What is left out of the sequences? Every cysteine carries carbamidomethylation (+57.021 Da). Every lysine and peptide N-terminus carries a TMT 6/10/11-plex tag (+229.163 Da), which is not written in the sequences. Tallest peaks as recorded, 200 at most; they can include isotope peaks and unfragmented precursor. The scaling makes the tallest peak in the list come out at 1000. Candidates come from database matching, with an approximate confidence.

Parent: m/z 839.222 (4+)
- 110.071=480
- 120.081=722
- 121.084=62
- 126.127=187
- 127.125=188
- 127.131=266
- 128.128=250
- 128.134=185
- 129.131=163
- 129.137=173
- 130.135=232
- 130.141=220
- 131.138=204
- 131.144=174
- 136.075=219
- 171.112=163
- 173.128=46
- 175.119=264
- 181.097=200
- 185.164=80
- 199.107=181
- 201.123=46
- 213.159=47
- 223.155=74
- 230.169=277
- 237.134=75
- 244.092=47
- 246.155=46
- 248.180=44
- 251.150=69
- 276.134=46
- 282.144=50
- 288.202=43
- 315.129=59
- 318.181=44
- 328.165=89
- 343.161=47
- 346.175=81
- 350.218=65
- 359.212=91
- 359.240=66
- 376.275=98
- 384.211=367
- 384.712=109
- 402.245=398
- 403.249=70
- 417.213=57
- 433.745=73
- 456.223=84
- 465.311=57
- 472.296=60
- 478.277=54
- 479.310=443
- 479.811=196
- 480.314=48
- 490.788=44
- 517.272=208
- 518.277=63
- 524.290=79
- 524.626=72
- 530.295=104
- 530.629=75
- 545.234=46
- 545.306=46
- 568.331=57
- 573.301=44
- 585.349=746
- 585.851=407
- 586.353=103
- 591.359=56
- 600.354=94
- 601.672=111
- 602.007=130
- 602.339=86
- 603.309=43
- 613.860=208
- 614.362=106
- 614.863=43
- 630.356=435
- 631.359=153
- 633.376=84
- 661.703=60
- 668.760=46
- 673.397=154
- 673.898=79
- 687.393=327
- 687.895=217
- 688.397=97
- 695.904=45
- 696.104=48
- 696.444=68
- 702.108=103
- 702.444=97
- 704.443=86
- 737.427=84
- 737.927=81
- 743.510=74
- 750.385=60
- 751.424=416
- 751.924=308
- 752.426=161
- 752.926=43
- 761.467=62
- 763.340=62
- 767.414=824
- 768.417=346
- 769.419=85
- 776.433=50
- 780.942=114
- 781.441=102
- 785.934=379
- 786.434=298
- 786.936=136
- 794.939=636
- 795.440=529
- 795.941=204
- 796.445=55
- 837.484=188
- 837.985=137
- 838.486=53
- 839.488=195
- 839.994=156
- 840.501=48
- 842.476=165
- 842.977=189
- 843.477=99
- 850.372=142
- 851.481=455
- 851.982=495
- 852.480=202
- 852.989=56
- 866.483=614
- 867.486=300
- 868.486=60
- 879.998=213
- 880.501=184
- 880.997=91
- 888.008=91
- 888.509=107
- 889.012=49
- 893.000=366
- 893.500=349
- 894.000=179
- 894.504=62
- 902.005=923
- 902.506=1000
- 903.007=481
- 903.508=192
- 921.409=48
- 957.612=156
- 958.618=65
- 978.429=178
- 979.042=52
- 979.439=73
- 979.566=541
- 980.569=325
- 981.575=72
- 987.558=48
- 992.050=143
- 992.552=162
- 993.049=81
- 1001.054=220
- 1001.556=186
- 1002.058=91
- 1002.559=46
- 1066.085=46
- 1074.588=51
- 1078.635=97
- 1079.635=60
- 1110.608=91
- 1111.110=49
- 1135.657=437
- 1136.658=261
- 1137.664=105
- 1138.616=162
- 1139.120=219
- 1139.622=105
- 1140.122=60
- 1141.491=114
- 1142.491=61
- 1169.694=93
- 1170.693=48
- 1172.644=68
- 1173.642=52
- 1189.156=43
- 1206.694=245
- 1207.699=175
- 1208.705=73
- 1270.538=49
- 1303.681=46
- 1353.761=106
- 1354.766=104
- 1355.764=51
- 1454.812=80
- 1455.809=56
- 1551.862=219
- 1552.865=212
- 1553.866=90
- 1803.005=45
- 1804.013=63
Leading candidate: ELQKPDGFQSLTPTFAGVLVHIDNLR
Confidence in the match: 0.99
Modified residues: only the fixed ones | Calculated monoisotopic mass: 3352.8549 Da | Matched intensity: 82% | Cleavages seen: 24 of 25 | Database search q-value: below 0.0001 | From protein: GDH/6PGL endoplasmic bifunctional protein (H6pd, Q8CFX1) | Location: 320-345 | Taxon: Mus musculus | Measured neutral mass: 3352.859 Da | Order not fixed by the main ion series: P5-D6
Annotation: 175.119 [y1+]; 288.202 [y2+]; 402.245 [y3+]; 517.272 [y4+]; 630.356 [y5+]; 767.414 [y6+]; 384.211 [y6++]; 866.483 [y7+]; 433.745 [y7++]; 979.566 [y8+]; 1078.635 [y9+]; 1135.657 [y10+]; 568.331 [y10++]; 1206.694 [y11+]; 1353.761 [y12+]; 1454.812 [y13+]; 1551.862 [y14+]; 776.433 [y14++]; 359.212 [b1+]; 472.296 [b2+]; 600.354 [b3+]; 957.612 [b4+]; 479.310 [b4++]; 1169.694 [b6+]; 585.349 [b6++]; 613.860 [b7++]; 687.393 [b8++]; 751.424 [b9++]; 794.939 [b10++]; 851.481 [b11++]; 1803.005 [b12+]; 902.005 [b12++]; 1001.054 [b14++]; 1074.588 [b15++]; 1138.616 [b17++]; 750.385 [y6-NH3+]; 785.934 [b10-H2O++]; 842.476 [b11-H2O++]; 893.000 [b12-H2O++]; 992.050 [b14-H2O++]; 1066.085 [b15-NH3++]; 171.112 [int. TP-CO]; 173.128 [int. SL-CO]; 181.097 [int. TP-H2O]; 185.164 [int. VL-CO]; 199.107 [int. TP]; 201.123 [int. SL]; 213.159 [int. VL]; 223.155 [int. HI-CO]; 237.134 [int. VH]; 251.150 [int. HI]; 276.134 [int. FQ]; 328.165 [int. PTF-H2O]; 343.161 [int. IDN]; 346.175 [int. PTF]; 350.218 [int. LVH]; 417.213 [int. PTFA]; 545.234 [int. PDGFQ]; 573.301 [int. PTFAGV]; 110.071 [H immonium]; 120.081 [F immonium]; 230.169 [whole tag]; 126.127 [tag reporter]; 127.125 [tag reporter]; 127.131 [tag reporter]; 128.128 [tag reporter]; 128.134 [tag reporter]; 129.131 [tag reporter]; 129.137 [tag reporter]; 130.135 [tag reporter]; 130.141 [tag reporter]; 131.138 [tag reporter]; 131.144 [tag reporter]; 121.084 [F immonium iso1]; 384.712 [y6++ iso1]; 403.249 [y3+ iso1]; 479.811 [b4++ iso1]; 480.314 [b4++ iso2]; 518.277 [y4+ iso1]; 585.851 [b6++ iso1]; 586.353 [b6++ iso2]; 614.362 [b7++ iso1]; 614.863 [b7++ iso2]; 631.359 [y5+ iso1]; 687.895 [b8++ iso1]; 688.397 [b8++ iso2]; 751.924 [b9++ iso1]; 752.426 [b9++ iso2]; 752.926 [b9++ iso3]; 768.417 [y6+ iso1]; 769.419 [y6+ iso2]; 786.434 [b10-H2O++ iso1]; 786.936 [b10-H2O++ iso2]; 795.440 [b10++ iso1]; 795.941 [b10++ iso2]; 796.445 [b10++ iso3]; 842.977 [b11-H2O++ iso1]; 843.477 [b11-H2O++ iso2]; 851.982 [b11++ iso1]; 852.480 [b11++ iso2]; 852.989 [b11++ iso3]; 867.486 [y7+ iso1]; 868.486 [y7+ iso2]; 893.500 [b12-H2O++ iso1]; 894.000 [b12-H2O++ iso2]; 894.504 [b12-H2O++ iso3]; 902.506 [b12++ iso1]; 903.007 [b12++ iso2]; 903.508 [b12++ iso3]; 958.618 [b4+ iso1]; 980.569 [y8+ iso1]; 981.575 [y8+ iso2]; 992.552 [b14-H2O++ iso1]; 993.049 [b14-H2O++ iso2]; 1001.556 [b14++ iso1]; 1002.058 [b14++ iso2]; 1002.559 [b14++ iso3]; 1079.635 [y9+ iso1]; 1136.658 [y10+ iso1]; 1137.664 [y10+ iso2]; 1139.120 [b17++ iso1]; 1139.622 [b17++ iso2]; 1140.122 [b17++ iso3]; 1170.693 [b6+ iso1]; 1207.699 [y11+ iso1]; 1208.705 [y11+ iso2]; 1354.766 [y12+ iso1]; 1355.764 [y12+ iso2]; 1455.809 [y13+ iso1]; 1552.865 [y14+ iso1]; 1553.866 [y14+ iso2]; 1804.013 [b12+ iso1]

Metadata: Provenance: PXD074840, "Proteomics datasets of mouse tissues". Sample: Mus musculus. Proteins were proteolysed with trypsin. Run on Orbitrap Exploris 240, fragmented with HCD.